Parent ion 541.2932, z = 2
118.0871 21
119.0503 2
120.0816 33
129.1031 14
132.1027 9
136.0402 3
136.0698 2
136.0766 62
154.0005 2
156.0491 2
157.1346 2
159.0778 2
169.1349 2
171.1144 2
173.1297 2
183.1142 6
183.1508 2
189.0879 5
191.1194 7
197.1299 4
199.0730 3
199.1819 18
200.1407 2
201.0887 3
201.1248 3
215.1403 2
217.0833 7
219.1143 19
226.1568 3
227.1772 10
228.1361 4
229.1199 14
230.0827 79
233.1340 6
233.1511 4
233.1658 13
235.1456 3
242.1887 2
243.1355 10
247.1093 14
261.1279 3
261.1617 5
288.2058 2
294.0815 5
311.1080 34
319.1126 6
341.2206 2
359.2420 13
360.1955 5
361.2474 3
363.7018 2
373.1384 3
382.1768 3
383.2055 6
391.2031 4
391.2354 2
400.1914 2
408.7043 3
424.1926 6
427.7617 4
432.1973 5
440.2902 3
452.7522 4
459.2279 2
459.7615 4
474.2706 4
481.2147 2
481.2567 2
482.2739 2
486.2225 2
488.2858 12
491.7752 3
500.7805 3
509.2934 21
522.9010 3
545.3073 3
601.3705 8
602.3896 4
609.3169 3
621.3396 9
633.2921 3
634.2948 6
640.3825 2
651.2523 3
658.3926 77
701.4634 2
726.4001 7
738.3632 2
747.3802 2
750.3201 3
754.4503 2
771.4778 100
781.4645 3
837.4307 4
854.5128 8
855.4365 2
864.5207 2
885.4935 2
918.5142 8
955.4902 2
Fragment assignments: 132.1027 = y(1) +L, 288.2058 = y(2) +R, 359.2420 = y(3) +A, 488.2858 = y(4) +E, 601.3705 = y(5) +L, 658.3926 = y(6) +G, 771.4778 = y(7) +L, 918.5142 = y(8) +M(+15.99), 459.7615 = y(8)^2, 311.1080 = b(2) +YM(+15.99), 424.1926 = b(3) +L, 481.2147 = b(4) +G, 640.3825 = y(6)-18, 754.4503 = y(7)-17, 854.5128 = y(8)-64, 427.7617 = y(8)-64^2, 247.1093 = b(2)-64, 360.1955 = b(3)-64, 509.2934 = precursor-64^2, 171.1144 = internal LG, 201.0887 = internal EA, 215.1403 = internal LE-28, 233.1340 = internal M(+15.99)L-28, 243.1355 = internal LE, 261.1279 = internal M(+15.99)L, 136.0766 = immonium Y
Ranked matches: {"YM(+15.99)LGLEARL": 0.99}
Modifications: oxidation on M2
Elemental formula: C48H80N12O14S
Share of listed intensity explained: 49%
Bond coverage: 8 of 8
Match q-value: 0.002
Protein: Cyclic AMP-dependent transcription factor ATF-6 alpha (ATF6, P18850)
Position in protein: 330-338
Organism: Homo sapiens
Observed mass: 1080.572 Da
Order taken from the database: none

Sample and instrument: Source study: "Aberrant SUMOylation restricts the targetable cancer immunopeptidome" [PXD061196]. The sample originates from Homo sapiens. The study asks how aberrant SUMOylation shapes the HLA class-I immunopeptidome of lymphoma and other cancer cells. A panel of lymphoma cell lines was profiled by HLA-I ligandomics, and selected lines were treated with the SUMOylation inhibitor subasumstat (TAK-981), IFN-gamma or both. This deposit holds a single HLA class-I ligand run from one untreated panel cell line. Sample conditions: strain: Karpas-1106P; material: cells (cell line); health: primary mediastinal large B-cell lymphoma; extract: HLA class-I bound peptides (W6/32 immunopurification). No enzymatic digestion preceded the measurement of these peptides. MS2 spectra: HCD, acquired on Q Exactive.